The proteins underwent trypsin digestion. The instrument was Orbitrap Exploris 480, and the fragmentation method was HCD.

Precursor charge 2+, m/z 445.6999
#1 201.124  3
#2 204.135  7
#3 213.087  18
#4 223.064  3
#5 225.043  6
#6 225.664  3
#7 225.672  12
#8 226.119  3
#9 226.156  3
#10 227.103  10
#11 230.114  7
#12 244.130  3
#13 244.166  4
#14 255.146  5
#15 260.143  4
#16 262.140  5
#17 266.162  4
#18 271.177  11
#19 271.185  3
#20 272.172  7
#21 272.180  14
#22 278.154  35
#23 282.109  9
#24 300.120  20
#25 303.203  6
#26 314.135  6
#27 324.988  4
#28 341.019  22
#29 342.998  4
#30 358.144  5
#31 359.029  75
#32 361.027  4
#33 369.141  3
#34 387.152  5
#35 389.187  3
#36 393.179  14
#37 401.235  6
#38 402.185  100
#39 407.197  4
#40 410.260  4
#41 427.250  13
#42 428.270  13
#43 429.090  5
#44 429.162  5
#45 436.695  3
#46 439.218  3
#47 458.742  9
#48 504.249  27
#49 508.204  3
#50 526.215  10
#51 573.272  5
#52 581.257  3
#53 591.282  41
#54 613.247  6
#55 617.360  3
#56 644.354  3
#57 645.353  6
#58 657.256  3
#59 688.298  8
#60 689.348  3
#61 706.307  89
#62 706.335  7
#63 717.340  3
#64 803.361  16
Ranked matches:
1. SPDSPEMK	0.99
Modified residues: none | Chemical formula: C36H59N9O15S | Theoretical neutral mass: 889.3851 Da | Mass error: +0.1 ppm | Explained intensity: 60% | Bonds covered: 6 of 7 | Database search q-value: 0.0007 | Residues whose order the peaks leave open: M7-K8
Peaks accounted for:
213.087 → internal-PD
227.103 → internal-PE
260.143 → y(2)-H2O
278.154 → y(2)
282.109 → b(3)-H2O
300.120 → b(3)
314.135 → internal-SPE
358.144 → internal-PEM
369.141 → b(4)-H2O
387.152 → b(4)
389.187 → y(3)-H2O
393.179 → y(7)-H2O++
402.185 → y(7)++
407.197 → y(3)
429.162 → internal-DSPE
436.695 → precursor-H2O++
504.249 → y(4)
526.215 → internal-PDSPE
573.272 → y(5)-H2O
591.282 → y(5)
613.247 → b(6)
657.256 → internal-PDSPEM
688.298 → y(6)-H2O
706.307 → y(6)
803.361 → y(7)